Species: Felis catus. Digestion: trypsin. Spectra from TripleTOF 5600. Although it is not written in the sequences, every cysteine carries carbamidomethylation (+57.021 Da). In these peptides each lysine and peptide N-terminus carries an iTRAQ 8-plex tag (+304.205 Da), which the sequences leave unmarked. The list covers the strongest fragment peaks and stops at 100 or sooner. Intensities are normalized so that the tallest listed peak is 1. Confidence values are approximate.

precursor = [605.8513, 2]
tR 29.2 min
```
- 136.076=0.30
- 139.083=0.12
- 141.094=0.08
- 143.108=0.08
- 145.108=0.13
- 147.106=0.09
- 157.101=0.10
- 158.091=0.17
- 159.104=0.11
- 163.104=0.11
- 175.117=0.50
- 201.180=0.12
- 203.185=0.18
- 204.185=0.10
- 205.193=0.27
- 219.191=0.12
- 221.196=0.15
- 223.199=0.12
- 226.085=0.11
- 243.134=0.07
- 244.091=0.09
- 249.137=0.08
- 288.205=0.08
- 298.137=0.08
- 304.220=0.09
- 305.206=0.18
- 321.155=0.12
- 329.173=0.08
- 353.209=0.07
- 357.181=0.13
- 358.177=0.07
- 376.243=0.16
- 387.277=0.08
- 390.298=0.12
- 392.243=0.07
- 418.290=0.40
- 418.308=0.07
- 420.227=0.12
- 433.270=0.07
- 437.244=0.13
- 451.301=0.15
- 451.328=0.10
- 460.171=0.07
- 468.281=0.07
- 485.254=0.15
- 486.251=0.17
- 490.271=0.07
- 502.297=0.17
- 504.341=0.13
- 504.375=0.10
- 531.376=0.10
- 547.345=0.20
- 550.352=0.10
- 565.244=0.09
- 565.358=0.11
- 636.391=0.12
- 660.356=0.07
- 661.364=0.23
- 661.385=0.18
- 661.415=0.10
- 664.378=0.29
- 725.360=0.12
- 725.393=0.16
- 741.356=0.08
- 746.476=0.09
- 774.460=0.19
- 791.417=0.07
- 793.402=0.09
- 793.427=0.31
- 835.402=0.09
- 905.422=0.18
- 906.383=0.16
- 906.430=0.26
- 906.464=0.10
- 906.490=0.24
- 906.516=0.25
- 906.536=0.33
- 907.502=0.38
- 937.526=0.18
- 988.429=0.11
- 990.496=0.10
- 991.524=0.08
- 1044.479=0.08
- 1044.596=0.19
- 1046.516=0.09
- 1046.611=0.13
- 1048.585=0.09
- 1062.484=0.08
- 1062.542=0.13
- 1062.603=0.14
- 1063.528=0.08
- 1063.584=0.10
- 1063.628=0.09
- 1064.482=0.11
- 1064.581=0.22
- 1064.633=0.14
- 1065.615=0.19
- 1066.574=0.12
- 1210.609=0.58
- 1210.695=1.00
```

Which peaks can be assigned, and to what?
136.076 immonium Y | 158.091 y1-NH3+ | 175.117 y1+ | 390.298 a1+ | 418.290 b1+ | 420.227 y3-NH3+ | 437.244 y3+ | 547.345 b2+ | 661.385 b3+ | 664.378 y5+ | 774.460 b4+ | 793.427 y6+ | 937.526 b5+

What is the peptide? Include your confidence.
IENIYVR
How sure: secure